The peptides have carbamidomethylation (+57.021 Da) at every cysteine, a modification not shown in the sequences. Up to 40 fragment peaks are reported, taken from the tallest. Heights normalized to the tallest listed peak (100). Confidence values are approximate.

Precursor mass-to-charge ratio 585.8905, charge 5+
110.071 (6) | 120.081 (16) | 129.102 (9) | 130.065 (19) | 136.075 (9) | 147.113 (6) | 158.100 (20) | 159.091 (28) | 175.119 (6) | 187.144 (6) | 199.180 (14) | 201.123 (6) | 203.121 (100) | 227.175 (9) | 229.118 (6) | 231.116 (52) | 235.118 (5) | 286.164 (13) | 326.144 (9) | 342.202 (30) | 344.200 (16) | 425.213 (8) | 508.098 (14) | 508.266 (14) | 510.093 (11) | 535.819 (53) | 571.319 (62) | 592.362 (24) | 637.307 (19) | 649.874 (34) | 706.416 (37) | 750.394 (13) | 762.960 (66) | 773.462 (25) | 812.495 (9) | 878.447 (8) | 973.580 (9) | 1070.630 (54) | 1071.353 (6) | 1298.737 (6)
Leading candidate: HPNGTQETILLNHTFNETQIEWFR
How sure: 0.90
Other possibilities: none in contention
Modifications: none
Elemental formula: C131H193N37O40
Matched intensity: 13%
Bond coverage: 6 of 23
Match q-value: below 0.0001
Order not shown by the fragments: H1-P2, N3-T18, W22-F23
Interpreted peaks:
110.071 (6) = H immonium | 120.081 (16) = F immonium | 129.102 (9) = none | 130.065 (19) = none | 136.075 (9) = none | 147.113 (6) = none | 158.100 (20) = none | 159.091 (28) = W immonium | 175.119 (6) = y1 | 187.144 (6) = none | 199.180 (14) = none | 201.123 (6) = none | 203.121 (100) = none | 227.175 (9) = none | 229.118 (6) = none | 231.116 (52) = none | 235.118 (5) = b2 | 286.164 (13) = none | 326.144 (9) = none | 342.202 (30) = none | 344.200 (16) = none | 425.213 (8) = none | 508.098 (14) = none | 508.266 (14) = y3 | 510.093 (11) = none | 535.819 (53) = none | 571.319 (62) = none | 592.362 (24) = none | 637.307 (19) = y4 | 649.874 (34) = none | 706.416 (37) = none | 750.394 (13) = y5 | 762.960 (66) = none | 773.462 (25) = none | 812.495 (9) = none | 878.447 (8) = y6 | 973.580 (9) = none | 1070.630 (54) = none | 1071.353 (6) = none | 1298.737 (6) = none
Looks chimeric with: MVLLDLPSIGSQVVRK, charge 3, m/z 585.68; its peaks: y1 147.11, b2 231.12, b3 344.20, y7 773.46, y9 973.58, y10 1070.63, y12 1298.74

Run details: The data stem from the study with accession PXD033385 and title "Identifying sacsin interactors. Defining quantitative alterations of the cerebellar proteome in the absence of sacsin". Species in the dataset: Homo sapiens and Mus musculus. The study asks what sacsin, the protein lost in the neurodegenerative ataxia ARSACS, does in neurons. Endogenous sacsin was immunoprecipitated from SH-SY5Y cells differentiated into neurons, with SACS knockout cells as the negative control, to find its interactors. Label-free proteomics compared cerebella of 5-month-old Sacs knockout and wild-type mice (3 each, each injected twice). Sample conditions: strain: C57BL/6; material: cerebellum; genotype: wild type; extract: whole tissue lysate (8 M urea); method: Orbitrap Exploris 480. The digest was prepared with trypsin. The method of fragmentation was HCD.